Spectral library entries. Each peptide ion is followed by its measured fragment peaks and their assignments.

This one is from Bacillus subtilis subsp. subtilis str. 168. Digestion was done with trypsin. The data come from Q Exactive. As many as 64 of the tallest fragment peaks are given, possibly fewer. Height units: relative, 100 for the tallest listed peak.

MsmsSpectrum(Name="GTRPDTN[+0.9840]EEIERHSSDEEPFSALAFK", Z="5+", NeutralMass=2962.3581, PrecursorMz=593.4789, productMz=np.array([101.071, 102.055, 110.072, 115.087, 120.081, 129.103, 130.086, 131.082, 136.076, 141.102, 147.113, 157.097, 157.134, 159.076, 173.128, 183.113, 185.128, 186.087, 186.124, 198.124, 201.124, 210.268, 217.133, 219.149, 226.119, 227.102, 228.134, 229.119, 231.113, 272.161, 276.170, 294.182, 314.150, 325.188, 343.197, 355.070, 365.220, 378.191, 414.200, 427.725, 445.245, 478.304, 513.276, 519.310, 525.262, 527.253, 549.340, 612.320, 636.360, 652.288, 698.371, 743.334, 752.393, 783.362, 784.378, 812.423, 909.506, 939.445, 1128.678, 1825.796, 1954.853, 2083.868, 2083.885, 2180.932]), i=np.array([10, 32, 14, 19, 68, 99, 14, 10, 42, 6, 28, 13, 8, 13, 8, 8, 9, 18, 9, 15, 7, 16, 9, 9, 64, 8, 8, 6, 8, 11, 20, 29, 9, 21, 8, 9, 21, 7, 7, 7, 6, 21, 9, 6, 6, 7, 26, 23, 100, 19, 8, 10, 7, 20, 8, 12, 19, 15, 43, 40, 13, 22, 64, 19]), annotation=["", "imm E", "imm H", "", "imm F", "y1-H2O", "y1-NH3", "a2", "", "", "y1", "", "int(AL-CO)", "b2", "", "y3++", "int(AL)", "", "", "", "", "", "", "", "", "int(EP)", "", "", "", "int(SAL)", "y2-H2O", "y2", "", "", "int(SALA)", "", "y3", "", "", "", "", "y4", "", "", "", "b5", "y5", "", "", "b17+++", "", "b7", "", "", "", "", "", "", "", "b16", "b17", "", "b18", "b19"])
Confidence: probable
Lower-ranked matches: GTR[+0.9840]PDTNEEIERHSSDEEPFSALAFK [unlikely]

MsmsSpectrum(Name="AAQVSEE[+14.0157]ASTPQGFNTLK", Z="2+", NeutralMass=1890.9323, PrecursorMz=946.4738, productMz=np.array([101.071, 103.675, 115.087, 129.102, 130.086, 136.783, 143.082, 147.113, 160.108, 179.762, 183.112, 187.382, 200.103, 212.306, 224.042, 243.146, 260.196, 271.140, 342.214, 353.620, 360.139, 361.243, 369.179, 370.210, 457.242, 469.209, 475.290, 568.269, 679.374, 800.380, 904.488, 1005.527, 1092.566, 1129.541, 1163.330, 1163.604, 1306.677, 1435.714, 1522.733]), i=np.array([65, 4, 11, 4, 4, 5, 33, 12, 5, 4, 6, 4, 13, 22, 4, 5, 7, 100, 8, 5, 10, 7, 7, 19, 5, 4, 8, 6, 12, 5, 84, 22, 33, 5, 5, 40, 9, 6, 25]), annotation=["imm Q", "", "a2", "y1-H2O", "y1-NH3", "", "b2", "y1", "", "", "", "", "int(AQ)", "", "", "a3", "y2", "b3", "a4", "", "int(SEE[+14.0157])", "y3", "", "b4", "b5", "", "y4", "b6-H2O", "y6", "b8", "y8", "y9", "y10", "", "", "y11", "y12", "y13", "y14"])
Confidence: probable

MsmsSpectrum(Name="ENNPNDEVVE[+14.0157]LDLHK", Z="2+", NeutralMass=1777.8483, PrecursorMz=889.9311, productMz=np.array([110.072, 129.103, 130.087, 136.076, 147.113, 166.087, 175.120, 201.123, 208.072, 211.057, 212.104, 224.075, 226.083, 227.104, 235.145, 244.093, 247.111, 251.151, 263.141, 266.163, 284.171, 295.106, 323.099, 327.130, 340.124, 341.107, 358.136, 359.027, 362.120, 397.256, 416.262, 439.150, 456.176, 461.192, 473.200, 474.204, 475.206, 486.269, 512.283, 555.240, 625.366, 733.400, 756.400, 768.427, 855.461, 856.475, 861.458, 867.495, 966.565, 1072.537, 1074.553, 1095.601, 1136.529, 1145.592, 1182.592, 1200.593, 1210.634, 1274.647, 1275.625, 1324.661, 1373.705, 1403.716, 1421.730, 1778.864]), i=np.array([21, 52, 8, 7, 7, 17, 18, 7, 6, 11, 26, 8, 26, 7, 7, 37, 23, 11, 7, 9, 38, 10, 14, 27, 20, 7, 13, 7, 7, 21, 10, 8, 33, 8, 19, 27, 27, 10, 20, 10, 13, 10, 40, 39, 6, 7, 28, 49, 25, 9, 7, 14, 13, 8, 6, 16, 24, 14, 18, 6, 10, 8, 100, 24]), annotation=["imm H", "y1-H2O", "y1-NH3", "", "y1", "", "", "", "", "", "int(NP)", "", "b2-H2O", "", "", "b2", "", "int(LH)", "", "y2-H2O", "y2", "", "", "int(PND)", "b3-H2O", "b3-NH3", "b3", "", "", "y3", "", "", "int(PNDE)", "", "", "", "", "", "y4", "int(PNDEV)", "y5", "", "", "y6", "", "", "", "y7", "y8", "", "", "y9", "", "", "", "", "y10", "", "", "", "", "y12-H2O", "y12", "precursor"])
Confidence: probable